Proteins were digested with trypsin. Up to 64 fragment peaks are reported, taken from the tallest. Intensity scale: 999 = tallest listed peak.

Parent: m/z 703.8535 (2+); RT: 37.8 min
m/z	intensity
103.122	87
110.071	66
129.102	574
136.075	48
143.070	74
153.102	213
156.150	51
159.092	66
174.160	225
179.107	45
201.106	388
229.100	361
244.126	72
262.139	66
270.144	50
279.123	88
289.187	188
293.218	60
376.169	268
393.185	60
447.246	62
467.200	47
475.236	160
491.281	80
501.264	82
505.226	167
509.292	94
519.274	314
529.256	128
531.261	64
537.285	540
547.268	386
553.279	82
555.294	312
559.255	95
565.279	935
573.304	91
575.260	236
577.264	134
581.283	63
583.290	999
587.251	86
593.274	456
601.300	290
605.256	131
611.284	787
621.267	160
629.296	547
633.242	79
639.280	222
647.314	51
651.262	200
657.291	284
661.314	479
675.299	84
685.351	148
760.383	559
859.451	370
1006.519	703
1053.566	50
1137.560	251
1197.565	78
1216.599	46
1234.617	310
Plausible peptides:
- TAPMFVVGVNEDK (confidence 99%)
PTMs: none; Formula: C62H99N15O20S; Precursor error: +0.9 ppm; Matched intensity: 28%; Bond coverage: 8 of 12; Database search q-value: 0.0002; Neutral mass: 1405.692 Da; Order not shown by the fragments: T1-A2, G8-V9, N10-E11, D12-K13
Peak identities: y1-18 = 129.102; y2-18 = 244.126; y2 = 262.139; b3 = 270.144; int PMF = 376.169; int PMFV = 475.236; y4 = 505.226; y6 = 661.314; y7 = 760.383; y8 = 859.451; y9 = 1006.519; y10 = 1137.560; y11-18 = 1216.599; y11 = 1234.617